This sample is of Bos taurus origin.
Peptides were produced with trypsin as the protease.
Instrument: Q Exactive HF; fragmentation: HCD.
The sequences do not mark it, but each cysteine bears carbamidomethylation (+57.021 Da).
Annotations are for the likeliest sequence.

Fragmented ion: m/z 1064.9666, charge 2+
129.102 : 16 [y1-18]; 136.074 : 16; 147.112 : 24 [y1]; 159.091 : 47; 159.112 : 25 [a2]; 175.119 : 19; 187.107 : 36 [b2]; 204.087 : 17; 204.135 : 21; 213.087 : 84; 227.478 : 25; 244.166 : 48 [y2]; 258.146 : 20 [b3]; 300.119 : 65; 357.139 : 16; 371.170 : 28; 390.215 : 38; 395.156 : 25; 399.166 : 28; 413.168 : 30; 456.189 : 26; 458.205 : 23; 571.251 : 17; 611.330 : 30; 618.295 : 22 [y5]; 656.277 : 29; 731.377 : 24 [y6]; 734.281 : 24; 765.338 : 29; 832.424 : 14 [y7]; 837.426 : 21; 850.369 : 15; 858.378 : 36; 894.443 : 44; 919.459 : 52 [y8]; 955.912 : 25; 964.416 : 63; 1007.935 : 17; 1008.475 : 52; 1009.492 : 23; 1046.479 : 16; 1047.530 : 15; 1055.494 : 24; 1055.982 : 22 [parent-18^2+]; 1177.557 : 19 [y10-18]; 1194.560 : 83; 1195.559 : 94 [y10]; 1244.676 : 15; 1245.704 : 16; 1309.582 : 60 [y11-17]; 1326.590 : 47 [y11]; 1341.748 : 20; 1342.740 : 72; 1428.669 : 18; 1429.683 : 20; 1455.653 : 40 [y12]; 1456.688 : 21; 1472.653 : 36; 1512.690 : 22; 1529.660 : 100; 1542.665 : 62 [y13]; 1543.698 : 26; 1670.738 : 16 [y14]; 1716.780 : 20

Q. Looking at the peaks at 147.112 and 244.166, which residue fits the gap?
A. The two peaks differ by 97.054; this matches proline (P), residue mass 97.053.

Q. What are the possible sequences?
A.
#1 SVASNQSEMEFSTLQDMPK | 90%

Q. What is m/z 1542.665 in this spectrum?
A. At m/z 1542.665 the ion is y13, which denotes the last 13 residues (SEMEFSTLQDMPK), charge 1+.

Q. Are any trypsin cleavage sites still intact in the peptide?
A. It has none.